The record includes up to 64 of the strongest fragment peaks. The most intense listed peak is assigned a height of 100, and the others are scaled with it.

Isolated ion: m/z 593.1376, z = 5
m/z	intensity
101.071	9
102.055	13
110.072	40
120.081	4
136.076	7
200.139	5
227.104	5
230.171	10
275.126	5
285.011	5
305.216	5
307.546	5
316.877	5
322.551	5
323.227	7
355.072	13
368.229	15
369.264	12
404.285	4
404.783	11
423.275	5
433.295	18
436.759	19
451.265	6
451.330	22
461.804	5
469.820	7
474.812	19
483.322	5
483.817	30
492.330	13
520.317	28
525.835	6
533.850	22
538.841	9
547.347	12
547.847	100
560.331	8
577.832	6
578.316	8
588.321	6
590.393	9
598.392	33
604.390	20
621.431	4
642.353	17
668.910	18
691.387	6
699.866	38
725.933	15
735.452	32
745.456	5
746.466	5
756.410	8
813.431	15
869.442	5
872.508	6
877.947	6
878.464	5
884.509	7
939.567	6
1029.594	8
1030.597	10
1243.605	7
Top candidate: (+304.21)-K(+304.21)AGTQIENIDEDFRDGLK(+304.21) (near certain)
PTMs: a TMTpro tag on the N-terminus, a TMTpro tag on K1 and a TMTpro tag on K18
Elemental formula: C111[13C]21H216N28[15N]6O41
Precursor mass error: +4.3 ppm
Intensity explained: 50%
Organism: Mus musculus
Precursor neutral mass: 2960.652 Da
Residues the ladder does not order: F13-D15, G16-K18
Peak identities: 101.071: imm. Q; 102.055: imm. E; 120.081: imm. F; 305.216: intact tag; 369.264: b1++; 404.783: b2++; 433.295: b3++; 474.812: b4-H2O++; 483.817: b4++; 520.317: y6++; 538.841: b5-H2O++; 547.847: b5++; 577.832: y7++; 604.390: b6++; 621.431: y3; 642.353: y8++; 668.910: b7++; 699.866: y9++; 725.933: b8++; 756.410: y10++; 813.431: y11++; 869.442: y12-NH3++; 877.947: y12++

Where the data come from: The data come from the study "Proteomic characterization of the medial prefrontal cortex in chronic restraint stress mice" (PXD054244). The sample is from Mus musculus. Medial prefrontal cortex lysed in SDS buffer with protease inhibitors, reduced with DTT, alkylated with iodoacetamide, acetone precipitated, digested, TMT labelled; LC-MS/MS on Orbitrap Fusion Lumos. Digestion enzyme: trypsin. Acquisition instrument: Orbitrap Fusion Lumos.